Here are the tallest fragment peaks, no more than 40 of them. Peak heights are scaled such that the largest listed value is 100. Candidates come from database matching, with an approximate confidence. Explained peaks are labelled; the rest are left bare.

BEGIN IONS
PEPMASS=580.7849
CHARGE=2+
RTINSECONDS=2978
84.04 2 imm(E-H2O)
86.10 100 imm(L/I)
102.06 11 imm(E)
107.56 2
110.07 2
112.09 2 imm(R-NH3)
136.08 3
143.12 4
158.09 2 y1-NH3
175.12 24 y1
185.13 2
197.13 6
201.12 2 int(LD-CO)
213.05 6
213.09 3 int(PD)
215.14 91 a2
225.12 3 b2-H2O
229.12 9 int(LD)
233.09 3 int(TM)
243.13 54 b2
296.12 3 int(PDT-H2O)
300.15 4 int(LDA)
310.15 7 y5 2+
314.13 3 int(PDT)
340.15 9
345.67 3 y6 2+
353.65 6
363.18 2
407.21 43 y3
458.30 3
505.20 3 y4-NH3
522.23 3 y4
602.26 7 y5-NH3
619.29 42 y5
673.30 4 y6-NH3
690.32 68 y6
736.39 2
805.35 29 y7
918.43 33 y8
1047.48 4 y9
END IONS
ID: LELDAPDTMR [very high]
PTMs: none; Calculated monoisotopic mass: 1159.5543 Da; Precursor mass error: +0.8 ppm; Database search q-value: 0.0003; Observed mass: 1159.555 Da

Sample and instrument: Source organism: Hyphomicrobium sp. MC8b. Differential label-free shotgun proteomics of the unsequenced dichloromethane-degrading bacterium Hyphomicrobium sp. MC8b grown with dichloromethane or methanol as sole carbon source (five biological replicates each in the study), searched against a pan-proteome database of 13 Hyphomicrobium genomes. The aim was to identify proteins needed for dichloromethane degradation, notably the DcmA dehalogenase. Sample details: strain: MC8b; material: cells; medium: mineral minimal medium; time: exponential phase; genome: PRJEB40967. The proteins were cleaved with trypsin. Spectra were acquired on Q Exactive HF.